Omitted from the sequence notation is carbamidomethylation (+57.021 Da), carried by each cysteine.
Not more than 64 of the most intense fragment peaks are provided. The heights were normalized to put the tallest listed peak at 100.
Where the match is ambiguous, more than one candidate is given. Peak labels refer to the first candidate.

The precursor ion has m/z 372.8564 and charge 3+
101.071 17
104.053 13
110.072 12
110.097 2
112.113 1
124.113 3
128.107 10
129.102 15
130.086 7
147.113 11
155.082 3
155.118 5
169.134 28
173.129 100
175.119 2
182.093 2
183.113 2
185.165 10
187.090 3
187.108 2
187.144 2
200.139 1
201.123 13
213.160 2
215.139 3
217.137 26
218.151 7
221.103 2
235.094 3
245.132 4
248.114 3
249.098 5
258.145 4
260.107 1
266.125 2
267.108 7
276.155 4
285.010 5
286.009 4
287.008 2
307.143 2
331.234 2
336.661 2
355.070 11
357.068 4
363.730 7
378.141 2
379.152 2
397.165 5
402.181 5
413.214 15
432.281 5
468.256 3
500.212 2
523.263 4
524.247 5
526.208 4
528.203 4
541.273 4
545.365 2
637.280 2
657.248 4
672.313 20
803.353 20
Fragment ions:
mz,ion
101.071,Q immonium
104.053,M immonium
110.072,H immonium
129.102,y1-H2O
130.086,y1-NH3
147.113,y1
173.129,a2
183.113,b2-H2O
185.165,internal VI-CO
201.123,b2
213.160,internal VI
217.137,internal IM-CO
245.132,internal IM
249.098,internal HE-H2O
258.145,y2-H2O
260.107,internal MQ
266.125,internal QH
267.108,internal HE
276.155,y2
336.661,y5++
397.165,internal MQH
402.181,y6++
413.214,y3
523.263,y4-H2O
524.247,y4-NH3
526.208,internal MQHE
528.203,internal MMQH
541.273,y4
672.313,y5
803.353,y6
Best hit: TVIMMQHEK
Probability correct: 99%
Formula: C47H81N13O14S2
Calculated monoisotopic mass: 1115.5467 Da
Explained intensity: 71%
Cleavages seen: 7 of 8
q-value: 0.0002
Measured neutral mass: 1115.547 Da
Order not fixed by the main ion series: T1-V2

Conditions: Enzyme: trypsin. Data were collected with HCD fragmentation on Q Exactive HF.